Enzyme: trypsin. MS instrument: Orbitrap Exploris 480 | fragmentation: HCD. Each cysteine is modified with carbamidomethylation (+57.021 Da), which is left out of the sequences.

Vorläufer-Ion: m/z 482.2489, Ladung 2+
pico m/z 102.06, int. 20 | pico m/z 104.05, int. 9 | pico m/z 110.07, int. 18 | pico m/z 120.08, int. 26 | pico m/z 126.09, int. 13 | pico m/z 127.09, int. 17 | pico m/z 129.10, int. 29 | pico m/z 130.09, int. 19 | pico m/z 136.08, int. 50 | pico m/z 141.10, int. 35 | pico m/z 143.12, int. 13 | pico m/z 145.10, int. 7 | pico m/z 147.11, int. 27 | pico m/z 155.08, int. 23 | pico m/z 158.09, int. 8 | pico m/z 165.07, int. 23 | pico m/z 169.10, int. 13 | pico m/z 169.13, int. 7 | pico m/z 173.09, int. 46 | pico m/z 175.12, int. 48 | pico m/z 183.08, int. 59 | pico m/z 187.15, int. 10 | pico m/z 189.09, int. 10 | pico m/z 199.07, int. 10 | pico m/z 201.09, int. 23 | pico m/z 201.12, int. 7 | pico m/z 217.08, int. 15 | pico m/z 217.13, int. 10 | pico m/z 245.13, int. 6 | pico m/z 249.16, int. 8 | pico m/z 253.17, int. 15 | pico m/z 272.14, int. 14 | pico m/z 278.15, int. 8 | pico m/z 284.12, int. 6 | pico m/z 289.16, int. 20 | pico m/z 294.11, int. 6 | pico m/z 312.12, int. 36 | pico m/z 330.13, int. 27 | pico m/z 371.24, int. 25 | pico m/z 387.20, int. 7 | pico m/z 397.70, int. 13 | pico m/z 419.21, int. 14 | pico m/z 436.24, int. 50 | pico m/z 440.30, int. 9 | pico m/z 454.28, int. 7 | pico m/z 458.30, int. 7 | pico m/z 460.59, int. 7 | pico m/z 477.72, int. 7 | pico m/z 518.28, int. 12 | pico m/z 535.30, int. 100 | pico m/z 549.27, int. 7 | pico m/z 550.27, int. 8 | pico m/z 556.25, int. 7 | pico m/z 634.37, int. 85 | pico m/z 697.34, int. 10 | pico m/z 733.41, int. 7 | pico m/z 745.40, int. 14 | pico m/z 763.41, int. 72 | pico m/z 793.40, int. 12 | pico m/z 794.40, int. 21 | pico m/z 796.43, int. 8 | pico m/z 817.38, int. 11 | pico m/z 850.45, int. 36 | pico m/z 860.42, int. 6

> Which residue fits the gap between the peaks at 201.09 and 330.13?
Observed difference: 129.04. Matching residue: glutamate (E). Residue mass: 129.04.

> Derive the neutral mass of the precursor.
It comes to 962.483 Da, via (m/z − 1.00728) × 2.

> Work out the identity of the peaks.
| m/z | ion |
|---|---|
| 175.12 | y1 |
| 289.16 | y2 |
| 436.24 | y3 |
| 535.30 | y4 |
| 634.37 | y5 |
| 763.41 | y6 |
| 850.45 | y7 |
| 201.09 | b2 |
| 330.13 | b3 |
| 158.09 | y1-NH3 |
| 272.14 | y2-NH3 |
| 419.21 | y3-NH3 |
| 518.28 | y4-NH3 |
| 745.40 | y6-H2O |
| 183.08 | b2-H2O |
| 312.12 | b3-H2O |
| 173.09 | a2 |
| 189.09 | internal SE-CO |
| 199.07 | internal SE-H2O |
| 217.08 | internal SE |
| 102.06 | Imm-E |
| 120.08 | Imm-F |

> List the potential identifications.
[Acetyl]-ASEVVFNR
Confidence in the match: probable

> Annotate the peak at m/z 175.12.
Ion: y1. m/z: 175.12. Corresponds to the last residue (R), charge 1+.